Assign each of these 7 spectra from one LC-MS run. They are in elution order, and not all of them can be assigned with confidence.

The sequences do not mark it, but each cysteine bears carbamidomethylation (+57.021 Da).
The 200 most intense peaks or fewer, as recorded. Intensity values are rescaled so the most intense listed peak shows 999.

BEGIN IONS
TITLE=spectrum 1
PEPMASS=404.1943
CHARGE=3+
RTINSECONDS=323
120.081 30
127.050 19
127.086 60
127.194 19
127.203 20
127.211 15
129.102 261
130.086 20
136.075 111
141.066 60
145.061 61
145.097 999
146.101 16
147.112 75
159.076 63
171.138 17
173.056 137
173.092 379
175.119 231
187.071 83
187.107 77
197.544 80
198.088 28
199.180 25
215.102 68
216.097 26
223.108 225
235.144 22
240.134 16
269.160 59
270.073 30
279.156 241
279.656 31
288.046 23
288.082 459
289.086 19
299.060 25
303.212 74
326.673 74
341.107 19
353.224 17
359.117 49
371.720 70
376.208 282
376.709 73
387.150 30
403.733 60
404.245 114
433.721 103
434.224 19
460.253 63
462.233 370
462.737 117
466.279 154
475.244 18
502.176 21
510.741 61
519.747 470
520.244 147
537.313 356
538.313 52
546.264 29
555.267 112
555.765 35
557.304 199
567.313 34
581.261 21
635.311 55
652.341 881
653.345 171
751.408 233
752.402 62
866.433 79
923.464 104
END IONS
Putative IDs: not identified

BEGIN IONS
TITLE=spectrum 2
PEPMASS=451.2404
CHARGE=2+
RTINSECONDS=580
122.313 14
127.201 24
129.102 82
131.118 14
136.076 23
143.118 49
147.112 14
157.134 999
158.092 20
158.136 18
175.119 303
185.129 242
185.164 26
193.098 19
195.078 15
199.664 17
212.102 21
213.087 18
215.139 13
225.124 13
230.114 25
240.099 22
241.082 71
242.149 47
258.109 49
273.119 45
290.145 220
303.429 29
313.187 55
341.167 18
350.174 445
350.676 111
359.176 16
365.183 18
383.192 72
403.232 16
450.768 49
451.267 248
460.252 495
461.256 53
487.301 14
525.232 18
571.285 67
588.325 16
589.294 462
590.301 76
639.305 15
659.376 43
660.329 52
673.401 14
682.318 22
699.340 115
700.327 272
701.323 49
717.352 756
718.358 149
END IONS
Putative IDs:
1. AIQEGIDR (confidence 95%)
Share of listed intensity explained: 82%
From protein: long-chain-fatty-acid--CoA ligase (acsbg2, A0A2B4SCJ5)
Order not shown by the fragments: A1-I2
Peak assignments: [(157.134, "a2"), (158.092, "y1-NH3"), (158.136, "a2 isotope"), (175.119, "y1"), (185.129, "b2"), (230.114, "internal QE-CO"), (240.099, "internal QE-H2O"), (242.149, "internal IQ"), (258.109, "internal QE"), (273.119, "y2-NH3"), (290.145, "y2"), (313.187, "b3"), (350.174, "y6-H2O^2"), (350.676, "y6-H2O^2 isotope"), (359.176, "y6^2"), (403.232, "y3"), (460.252, "y4"), (461.256, "y4 isotope"), (571.285, "y5-H2O"), (589.294, "y5"), (590.301, "y5 isotope"), (699.340, "y6-H2O"), (700.327, "y6-NH3"), (717.352, "y6"), (718.358, "y6 isotope")]

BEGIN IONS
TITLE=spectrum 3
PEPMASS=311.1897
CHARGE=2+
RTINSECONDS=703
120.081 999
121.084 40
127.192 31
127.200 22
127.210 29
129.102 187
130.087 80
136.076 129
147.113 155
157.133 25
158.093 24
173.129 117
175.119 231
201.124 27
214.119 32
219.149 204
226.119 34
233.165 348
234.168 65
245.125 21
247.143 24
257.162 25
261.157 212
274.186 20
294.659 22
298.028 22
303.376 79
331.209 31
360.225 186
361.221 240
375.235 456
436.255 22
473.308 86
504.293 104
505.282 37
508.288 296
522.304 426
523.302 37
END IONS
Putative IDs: unidentified

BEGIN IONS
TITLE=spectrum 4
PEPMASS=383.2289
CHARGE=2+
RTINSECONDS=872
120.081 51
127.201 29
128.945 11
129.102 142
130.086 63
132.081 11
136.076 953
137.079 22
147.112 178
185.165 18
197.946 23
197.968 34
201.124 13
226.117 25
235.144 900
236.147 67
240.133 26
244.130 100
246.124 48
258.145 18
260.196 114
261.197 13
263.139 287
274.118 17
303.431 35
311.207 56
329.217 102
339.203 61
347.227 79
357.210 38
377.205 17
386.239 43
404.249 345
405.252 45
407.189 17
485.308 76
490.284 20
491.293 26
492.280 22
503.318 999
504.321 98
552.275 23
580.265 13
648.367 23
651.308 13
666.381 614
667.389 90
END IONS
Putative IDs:
1. VYVGSLK (confidence 95%)
Share of listed intensity explained: 91%
From protein: Putative RNA-binding protein 3 (Rbm3, A0A2B4SYC8)
Order not shown by the fragments: none
Peak assignments: [(129.102, "y1-H2O"), (130.086, "y1-NH3"), (136.076, "immonium Y"), (137.079, "immonium Y isotope"), (147.112, "y1"), (201.124, "internal SL"), (226.117, "internal VGS-H2O"), (235.144, "a2"), (236.147, "a2 isotope"), (240.133, "internal GSL-H2O"), (244.130, "internal VGS"), (258.145, "internal GSL"), (260.196, "y2"), (261.197, "y2 isotope"), (263.139, "b2"), (329.217, "y3-H2O"), (347.227, "y3"), (357.210, "internal VGSL"), (386.239, "y4-H2O"), (404.249, "y4"), (405.252, "y4 isotope"), (407.189, "internal YVGS"), (485.308, "y5-H2O"), (503.318, "y5"), (504.321, "y5 isotope"), (648.367, "y6-H2O"), (666.381, "y6"), (667.389, "y6 isotope")]

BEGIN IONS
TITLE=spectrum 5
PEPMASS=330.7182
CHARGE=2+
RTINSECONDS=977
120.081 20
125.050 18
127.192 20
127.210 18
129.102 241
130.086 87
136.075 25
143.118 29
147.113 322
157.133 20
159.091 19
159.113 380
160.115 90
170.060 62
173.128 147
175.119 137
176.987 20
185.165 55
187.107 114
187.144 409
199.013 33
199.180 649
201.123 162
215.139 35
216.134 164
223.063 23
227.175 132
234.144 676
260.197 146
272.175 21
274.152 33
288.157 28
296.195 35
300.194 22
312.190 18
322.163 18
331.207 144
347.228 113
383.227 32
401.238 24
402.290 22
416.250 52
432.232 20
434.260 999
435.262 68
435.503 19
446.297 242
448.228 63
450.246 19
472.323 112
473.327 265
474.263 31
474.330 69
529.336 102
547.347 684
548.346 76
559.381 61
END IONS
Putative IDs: unidentified

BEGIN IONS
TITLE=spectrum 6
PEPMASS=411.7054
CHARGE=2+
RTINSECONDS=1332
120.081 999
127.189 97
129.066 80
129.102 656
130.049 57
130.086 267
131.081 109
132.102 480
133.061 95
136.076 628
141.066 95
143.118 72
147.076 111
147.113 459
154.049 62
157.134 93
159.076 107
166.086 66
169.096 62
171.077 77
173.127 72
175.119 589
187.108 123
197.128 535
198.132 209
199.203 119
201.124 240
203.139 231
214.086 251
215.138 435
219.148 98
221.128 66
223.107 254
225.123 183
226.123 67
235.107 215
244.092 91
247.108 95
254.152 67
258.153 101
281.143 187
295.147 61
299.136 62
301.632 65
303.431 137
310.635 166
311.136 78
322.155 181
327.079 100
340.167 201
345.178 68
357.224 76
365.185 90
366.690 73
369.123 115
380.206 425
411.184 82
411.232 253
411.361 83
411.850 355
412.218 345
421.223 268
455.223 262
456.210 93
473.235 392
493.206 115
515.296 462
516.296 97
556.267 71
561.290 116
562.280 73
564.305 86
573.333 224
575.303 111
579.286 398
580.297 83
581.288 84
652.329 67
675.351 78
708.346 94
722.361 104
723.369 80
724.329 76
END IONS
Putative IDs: no peptide assigned

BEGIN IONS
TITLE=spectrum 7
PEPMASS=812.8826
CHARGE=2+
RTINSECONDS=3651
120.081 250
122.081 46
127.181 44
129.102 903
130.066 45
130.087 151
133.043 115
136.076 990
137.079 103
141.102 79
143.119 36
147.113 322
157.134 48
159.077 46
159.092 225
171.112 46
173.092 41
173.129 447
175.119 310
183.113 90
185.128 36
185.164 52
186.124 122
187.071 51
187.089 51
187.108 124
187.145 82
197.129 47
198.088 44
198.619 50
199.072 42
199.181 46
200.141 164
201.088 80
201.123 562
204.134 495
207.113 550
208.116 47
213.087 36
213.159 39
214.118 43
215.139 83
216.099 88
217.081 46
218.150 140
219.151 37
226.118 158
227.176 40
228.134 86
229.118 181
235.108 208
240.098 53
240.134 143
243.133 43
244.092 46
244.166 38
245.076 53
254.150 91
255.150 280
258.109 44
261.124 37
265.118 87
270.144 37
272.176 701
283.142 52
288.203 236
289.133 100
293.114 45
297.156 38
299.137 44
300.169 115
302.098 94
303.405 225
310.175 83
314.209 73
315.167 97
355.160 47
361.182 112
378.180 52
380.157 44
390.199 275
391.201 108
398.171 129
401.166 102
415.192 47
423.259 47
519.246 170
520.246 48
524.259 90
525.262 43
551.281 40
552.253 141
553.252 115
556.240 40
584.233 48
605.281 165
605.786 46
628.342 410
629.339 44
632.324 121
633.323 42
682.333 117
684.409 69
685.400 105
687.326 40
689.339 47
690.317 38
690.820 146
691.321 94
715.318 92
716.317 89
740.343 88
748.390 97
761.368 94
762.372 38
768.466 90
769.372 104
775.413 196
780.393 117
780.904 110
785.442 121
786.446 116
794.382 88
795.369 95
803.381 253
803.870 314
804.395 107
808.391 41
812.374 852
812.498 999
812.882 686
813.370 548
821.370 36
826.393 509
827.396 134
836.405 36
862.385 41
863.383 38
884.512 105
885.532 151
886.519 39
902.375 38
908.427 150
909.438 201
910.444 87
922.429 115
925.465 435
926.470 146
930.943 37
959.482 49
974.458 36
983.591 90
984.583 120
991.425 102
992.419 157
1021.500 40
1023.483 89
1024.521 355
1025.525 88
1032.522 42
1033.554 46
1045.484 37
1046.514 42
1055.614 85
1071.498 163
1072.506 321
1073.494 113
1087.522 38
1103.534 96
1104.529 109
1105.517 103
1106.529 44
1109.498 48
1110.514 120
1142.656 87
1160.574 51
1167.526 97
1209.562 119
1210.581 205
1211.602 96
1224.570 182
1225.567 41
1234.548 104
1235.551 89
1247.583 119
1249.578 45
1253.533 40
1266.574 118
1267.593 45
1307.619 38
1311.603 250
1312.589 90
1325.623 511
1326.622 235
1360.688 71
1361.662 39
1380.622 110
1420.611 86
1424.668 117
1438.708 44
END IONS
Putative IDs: not identified
Part of the spectrum fits: GSVNGHYFEIEGEGK, charge 2, m/z 811.88; its peaks: y1 147.113, y2 204.134, y4 390.199, b5 415.192, b6 552.253, y6 632.324, b7 715.318, y7 761.368, b8 862.385, b9 991.425, y9 1071.498

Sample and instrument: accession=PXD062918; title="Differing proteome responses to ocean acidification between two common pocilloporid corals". The biological source of the sample is Stylophora pistillata. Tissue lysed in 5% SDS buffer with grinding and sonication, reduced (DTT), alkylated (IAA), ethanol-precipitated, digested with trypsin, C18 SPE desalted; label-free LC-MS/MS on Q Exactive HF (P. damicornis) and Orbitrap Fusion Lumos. Conditions of this sample: material: whole body tissue; treatment: seawater pCO2 ~480 ppm (control); time: 62 days; medium: seawater at 28 C; method: Q Exactive HF, label-free. Protein cleavage by trypsin. How were the ions fragmented? By HCD.